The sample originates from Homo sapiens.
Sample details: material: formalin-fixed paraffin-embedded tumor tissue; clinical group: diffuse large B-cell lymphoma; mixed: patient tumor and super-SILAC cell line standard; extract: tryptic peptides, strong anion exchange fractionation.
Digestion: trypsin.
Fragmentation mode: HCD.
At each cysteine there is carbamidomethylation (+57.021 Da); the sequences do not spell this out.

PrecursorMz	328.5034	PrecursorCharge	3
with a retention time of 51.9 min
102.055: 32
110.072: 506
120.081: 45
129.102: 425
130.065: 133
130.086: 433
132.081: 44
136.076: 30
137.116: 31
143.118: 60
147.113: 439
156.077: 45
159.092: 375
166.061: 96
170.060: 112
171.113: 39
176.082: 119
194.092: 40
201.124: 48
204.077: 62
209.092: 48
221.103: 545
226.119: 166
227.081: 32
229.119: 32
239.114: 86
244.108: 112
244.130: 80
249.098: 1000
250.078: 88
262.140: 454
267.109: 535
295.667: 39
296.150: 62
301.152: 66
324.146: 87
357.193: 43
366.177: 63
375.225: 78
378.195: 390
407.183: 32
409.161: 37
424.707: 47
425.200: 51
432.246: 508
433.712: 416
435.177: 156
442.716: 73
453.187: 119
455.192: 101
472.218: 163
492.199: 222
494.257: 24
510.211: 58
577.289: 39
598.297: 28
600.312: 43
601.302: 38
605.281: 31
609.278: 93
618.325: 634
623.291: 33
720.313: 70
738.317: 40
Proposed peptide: VEHWGLDK, very strong
Modified residues: none; Theoretical neutral mass: 982.4872 Da; Mass error: +1.2 ppm; Explained intensity: 76%; Bond coverage: 7 of 7; Species: Homo sapiens; Observed mass: 982.488 Da; Order not shown by the fragments: none
Ion assignments:
102.055: 32 "Imm-E"
110.072: 506 "Imm-H"
120.081: 45 "?"
129.102: 425 "y1-H2O"
130.065: 133 "?"
130.086: 433 "y1-NH3"
132.081: 44 "?"
136.076: 30 "?"
137.116: 31 "?"
143.118: 60 "internal-GL-CO"
147.113: 439 "y1"
156.077: 45 "?"
159.092: 375 "Imm-W"
166.061: 96 "?"
170.060: 112 "?"
171.113: 39 "internal-GL"
176.082: 119 "?"
194.092: 40 "?"
201.124: 48 "a2"
204.077: 62 "?"
209.092: 48 "?"
221.103: 545 "?"
226.119: 166 "?"
227.081: 32 "?"
229.119: 32 "b2"
239.114: 86 "internal-EH-CO"
244.108: 112 "internal-WG"
244.130: 80 "y2-H2O"
249.098: 1000 "internal-EH-H2O"
250.078: 88 "?"
262.140: 454 "y2"
267.109: 535 "internal-EH"
295.667: 39 "?"
296.150: 62 "internal-HW-CO"
301.152: 66 "y5-NH3++"
324.146: 87 "internal-HW"
357.193: 43 "internal-WGL"
366.177: 63 "b3"
375.225: 78 "y3"
378.195: 390 "y6++"
407.183: 32 "?"
409.161: 37 "?"
424.707: 47 "?"
425.200: 51 "?"
432.246: 508 "y4"
433.712: 416 "y7-H2O++"
435.177: 156 "internal-EHW-H2O"
442.716: 73 "y7++"
453.187: 119 "internal-EHW"
455.192: 101 "?"
472.218: 163 "internal-WGLD"
492.199: 222 "?"
494.257: 24 "?"
510.211: 58 "internal-EHWG"
577.289: 39 "?"
598.297: 28 "?"
600.312: 43 "y5-H2O"
601.302: 38 "y5-NH3"
605.281: 31 "?"
609.278: 93 "b5"
618.325: 634 "y5"
623.291: 33 "?"
720.313: 70 "?"
738.317: 40 "?"